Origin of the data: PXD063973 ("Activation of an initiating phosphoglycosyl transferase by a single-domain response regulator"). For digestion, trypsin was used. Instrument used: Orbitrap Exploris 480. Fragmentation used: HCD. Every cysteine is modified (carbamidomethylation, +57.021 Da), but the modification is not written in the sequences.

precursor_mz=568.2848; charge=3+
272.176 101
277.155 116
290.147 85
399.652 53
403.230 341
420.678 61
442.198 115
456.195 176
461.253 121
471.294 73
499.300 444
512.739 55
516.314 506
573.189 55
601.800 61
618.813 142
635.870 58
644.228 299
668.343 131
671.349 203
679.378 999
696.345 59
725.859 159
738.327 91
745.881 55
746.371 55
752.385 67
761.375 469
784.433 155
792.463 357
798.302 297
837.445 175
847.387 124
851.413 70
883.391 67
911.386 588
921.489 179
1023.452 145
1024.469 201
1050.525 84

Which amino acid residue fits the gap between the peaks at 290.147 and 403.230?
Gap of 113.083 observed, consistent with residue mass 113.084 for leucine or isoleucine (L/I).

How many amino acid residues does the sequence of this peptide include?
Residue count: 15.

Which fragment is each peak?
277.16,internal IY
290.15,y2
399.65,b8++
403.23,y3
456.20,b9++
512.74,b10++
516.31,y4
573.19,b5
644.23,b6
679.38,y5
792.46,y6
798.30,b8
847.39,b9-CH4SO
883.39,a9
911.39,b9
1024.47,b10

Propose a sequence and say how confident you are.
* GM(+15.99)CHAAPGIIYLLDR	firm, 99%